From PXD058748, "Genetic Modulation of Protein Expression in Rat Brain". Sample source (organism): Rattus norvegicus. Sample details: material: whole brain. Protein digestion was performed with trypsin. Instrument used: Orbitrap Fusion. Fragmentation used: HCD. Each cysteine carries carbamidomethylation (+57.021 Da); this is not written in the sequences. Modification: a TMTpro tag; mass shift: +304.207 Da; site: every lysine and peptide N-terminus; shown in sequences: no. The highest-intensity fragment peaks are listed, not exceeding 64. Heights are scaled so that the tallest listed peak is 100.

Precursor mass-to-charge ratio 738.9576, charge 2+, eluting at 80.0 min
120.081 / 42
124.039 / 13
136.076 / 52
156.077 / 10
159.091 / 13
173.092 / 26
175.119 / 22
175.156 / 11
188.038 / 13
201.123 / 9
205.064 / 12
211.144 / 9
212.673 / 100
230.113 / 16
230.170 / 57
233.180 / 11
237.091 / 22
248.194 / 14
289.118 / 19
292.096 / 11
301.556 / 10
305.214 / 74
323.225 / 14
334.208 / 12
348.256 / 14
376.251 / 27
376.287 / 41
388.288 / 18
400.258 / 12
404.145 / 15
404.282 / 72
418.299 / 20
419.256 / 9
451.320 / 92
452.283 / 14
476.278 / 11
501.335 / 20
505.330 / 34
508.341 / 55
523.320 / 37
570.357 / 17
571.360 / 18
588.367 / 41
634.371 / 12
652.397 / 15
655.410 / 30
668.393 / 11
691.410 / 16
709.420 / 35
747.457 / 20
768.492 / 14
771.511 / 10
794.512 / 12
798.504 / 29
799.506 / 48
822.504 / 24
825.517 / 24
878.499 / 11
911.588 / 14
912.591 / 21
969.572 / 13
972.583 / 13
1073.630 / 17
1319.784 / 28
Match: VTFGLFGK, 99%
Formula: C59[13C]14H115N11[15N]4O16
Intensity explained: 40%
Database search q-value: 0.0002
Species: Rattus norvegicus
Residues whose order the peaks leave open: none
Labelled peaks: {"451.320": "y1", "305.214": "cleaved tag", "404.282": "b1", "508.341": "y2", "120.081": "imm(F)", "376.287": "a1", "709.420": "b4", "505.330": "b2", "655.410": "y3", "822.504": "b5", "825.517": "y5", "1073.630": "y7", "691.410": "b4-H2O", "652.397": "b3", "768.492": "y4", "969.572": "b6", "972.583": "y6", "794.512": "a5"}